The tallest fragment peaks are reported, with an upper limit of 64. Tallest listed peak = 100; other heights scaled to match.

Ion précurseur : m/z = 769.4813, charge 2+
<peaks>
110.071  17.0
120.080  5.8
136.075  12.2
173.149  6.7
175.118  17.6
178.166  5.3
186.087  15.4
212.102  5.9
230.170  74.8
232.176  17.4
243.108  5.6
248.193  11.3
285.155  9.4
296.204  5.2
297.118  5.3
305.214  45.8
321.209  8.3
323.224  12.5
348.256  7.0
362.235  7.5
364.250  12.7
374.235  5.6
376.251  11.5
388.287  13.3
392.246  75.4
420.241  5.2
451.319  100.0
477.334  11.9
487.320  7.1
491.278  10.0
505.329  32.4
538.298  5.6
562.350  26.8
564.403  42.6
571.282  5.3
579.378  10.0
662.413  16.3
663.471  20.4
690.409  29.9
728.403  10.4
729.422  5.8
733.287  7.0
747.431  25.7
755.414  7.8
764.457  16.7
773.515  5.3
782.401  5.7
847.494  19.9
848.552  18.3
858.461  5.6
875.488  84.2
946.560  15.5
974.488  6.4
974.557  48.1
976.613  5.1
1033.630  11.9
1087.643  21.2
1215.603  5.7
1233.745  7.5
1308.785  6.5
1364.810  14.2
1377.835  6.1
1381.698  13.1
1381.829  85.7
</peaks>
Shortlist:
* (+304.21)-SLGQGQVIK(+304.21) [confident]
Modified residues: a TMTpro tag on the N-terminus and a TMTpro tag on K9
Formula: C56[13C]14H122N14[15N]4O19
Monoisotopic mass: 1536.9485 Da
Error: -0.3 ppm
Bond coverage: 8 of 8
From protein: Peptidyl-prolyl cis-trans isomerase FKBP5 (Fkbp5, Q64378)
Precursor neutral mass: 1536.948 Da
Labelled peaks:
int GQ: 186.087
int GQG: 243.108
int GQV: 285.155
whole tag: 305.214
a_1: 364.250
b_1: 392.246
y_1: 451.319
a_2: 477.334
b_2-H2O: 487.320
b_2: 505.329
b_3: 562.350
y_2: 564.403
a_4: 662.413
y_3: 663.471
b_4: 690.409
b_5-H2O: 729.422
b_5: 747.431
y_4-H2O: 773.515
a_6: 847.494
y_5: 848.552
b_6-NH3: 858.461
b_6: 875.488
a_7: 946.560
b_7: 974.557
y_6: 976.613
y_7: 1033.630
b_8: 1087.643

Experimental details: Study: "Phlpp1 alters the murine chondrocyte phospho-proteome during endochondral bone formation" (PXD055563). Sampled organism(s): Mus musculus. Sample conditions: material: chondrocytes; extract: total protein (unenriched); fraction: 12. Digested with trypsin. Instrument of acquisition: Orbitrap Fusion Lumos.